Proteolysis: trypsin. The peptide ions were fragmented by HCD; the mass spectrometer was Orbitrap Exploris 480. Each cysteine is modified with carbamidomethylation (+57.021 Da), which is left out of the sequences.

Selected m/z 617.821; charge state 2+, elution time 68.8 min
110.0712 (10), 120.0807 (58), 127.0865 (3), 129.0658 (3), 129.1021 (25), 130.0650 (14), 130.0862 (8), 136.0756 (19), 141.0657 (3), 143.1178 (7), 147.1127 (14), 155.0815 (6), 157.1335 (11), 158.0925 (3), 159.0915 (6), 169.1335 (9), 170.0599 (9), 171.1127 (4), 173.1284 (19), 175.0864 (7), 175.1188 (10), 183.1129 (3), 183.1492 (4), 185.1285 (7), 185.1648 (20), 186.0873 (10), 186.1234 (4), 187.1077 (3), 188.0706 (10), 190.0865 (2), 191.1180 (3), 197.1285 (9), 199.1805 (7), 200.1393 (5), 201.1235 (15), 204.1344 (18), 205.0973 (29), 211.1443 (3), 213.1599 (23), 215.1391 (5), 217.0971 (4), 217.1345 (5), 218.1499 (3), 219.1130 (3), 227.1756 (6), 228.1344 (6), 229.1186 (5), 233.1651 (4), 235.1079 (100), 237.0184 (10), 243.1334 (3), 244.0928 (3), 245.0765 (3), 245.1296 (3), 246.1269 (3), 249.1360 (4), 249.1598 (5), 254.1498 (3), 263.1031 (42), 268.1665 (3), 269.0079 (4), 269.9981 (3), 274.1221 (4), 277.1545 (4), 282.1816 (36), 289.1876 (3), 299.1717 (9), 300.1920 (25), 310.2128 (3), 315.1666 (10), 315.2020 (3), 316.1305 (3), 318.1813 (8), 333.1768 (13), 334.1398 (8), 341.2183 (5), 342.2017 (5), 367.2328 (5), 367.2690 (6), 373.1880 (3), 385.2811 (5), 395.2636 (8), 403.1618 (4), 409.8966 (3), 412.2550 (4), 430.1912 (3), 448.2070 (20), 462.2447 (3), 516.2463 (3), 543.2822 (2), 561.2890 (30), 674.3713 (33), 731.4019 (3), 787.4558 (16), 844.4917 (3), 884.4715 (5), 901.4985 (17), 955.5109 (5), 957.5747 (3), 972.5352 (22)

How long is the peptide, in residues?
The peptide is 11 residues long.

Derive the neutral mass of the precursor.
It is 1233.627 Da, since (m/z − 1.00728) × 2 gives that value.

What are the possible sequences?
DFANLLLDEGK
Match probability: 0.99

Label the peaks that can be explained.
y1 147.11 | y2 204.13 | y3 333.18 | y4 448.21 | y5 561.29 | y6 674.37 | y7 787.46 | y8 901.50 | y9 972.54 | b2 263.10 | b3 334.14 | y1-H2O 129.10 | y1-NH3 130.09 | y2-H2O 186.12 | y2-NH3 187.11 | y3-H2O 315.17 | y4-H2O 430.19 | y5-H2O 543.28 | y8-NH3 884.47 | y9-NH3 955.51 | b3-H2O 316.13 | a2 235.11 | AN-CO internal 158.09 | AN internal 186.09 | FA-CO internal 191.12 | LL-CO internal 199.18 | NL-CO internal 200.14 | LD-CO internal 201.12 | FA internal 219.11 | LL internal 227.18 | NL internal 228.13 | LD internal 229.12 | DE internal 245.08 | ANL internal 299.17 | NLL internal 341.22 | LLD internal 342.20 | ANLL internal 412.26 | immonium F 120.08

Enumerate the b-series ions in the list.
b2 and b3.

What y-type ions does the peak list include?
y1, y2, y3, y4, y5, y6, y7, y8 and y9.

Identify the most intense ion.
The signal at m/z 235.1079 corresponds to a2, namely the first 2 residues (DF), charge 1+, minus CO.

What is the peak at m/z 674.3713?
At m/z 674.3713: y6, corresponding to the last 6 residues (LLDEGK), charge 1+.